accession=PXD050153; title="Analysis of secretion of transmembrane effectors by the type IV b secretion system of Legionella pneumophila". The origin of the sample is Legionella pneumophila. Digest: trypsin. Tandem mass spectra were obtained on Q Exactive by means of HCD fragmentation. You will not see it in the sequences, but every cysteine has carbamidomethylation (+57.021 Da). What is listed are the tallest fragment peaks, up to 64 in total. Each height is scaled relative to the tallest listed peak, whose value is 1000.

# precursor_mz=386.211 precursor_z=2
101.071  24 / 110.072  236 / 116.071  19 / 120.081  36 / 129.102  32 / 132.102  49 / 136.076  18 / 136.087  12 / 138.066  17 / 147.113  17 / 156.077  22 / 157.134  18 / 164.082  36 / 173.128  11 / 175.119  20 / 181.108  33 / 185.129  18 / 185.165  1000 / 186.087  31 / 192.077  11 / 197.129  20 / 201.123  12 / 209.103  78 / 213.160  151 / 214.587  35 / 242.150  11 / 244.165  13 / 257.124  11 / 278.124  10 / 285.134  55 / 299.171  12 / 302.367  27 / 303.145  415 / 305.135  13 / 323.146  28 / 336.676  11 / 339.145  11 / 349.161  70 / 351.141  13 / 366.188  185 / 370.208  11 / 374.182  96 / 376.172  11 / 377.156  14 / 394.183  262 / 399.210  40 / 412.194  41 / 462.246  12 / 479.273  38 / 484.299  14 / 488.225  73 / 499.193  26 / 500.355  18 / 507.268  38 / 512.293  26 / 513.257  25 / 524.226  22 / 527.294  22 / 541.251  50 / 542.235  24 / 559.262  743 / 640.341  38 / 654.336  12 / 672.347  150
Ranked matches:
  VIANAHF	0.99
Mods: none
Molecular formula: C36H54N10O9
Monoisotopic mass: 770.4075 Da
Protein: Chromosomal replication initiator protein DnaA (dnaA, Q5ZZK8)
Organism: Legionella pneumophila
Cleavage: one end was not made by the enzyme
What each peak is: 110.072 -> imm H | 120.081 -> imm F | 157.134 -> internal-IA-CO | 181.108 -> internal-AH-CO | 185.129 -> internal-IA | 185.165 -> a2 | 186.087 -> internal-AN | 209.103 -> internal-AH | 213.160 -> b2 | 257.124 -> internal-ANA | 285.134 -> y2-H2O | 299.171 -> internal-IAN | 303.145 -> y2 | 323.146 -> internal-NAH | 336.676 -> y6²⁺ | 370.208 -> internal-IANA | 374.182 -> y3 | 394.183 -> internal-ANAH | 488.225 -> y4 | 542.235 -> y5-NH3 | 559.262 -> y5 | 672.347 -> y6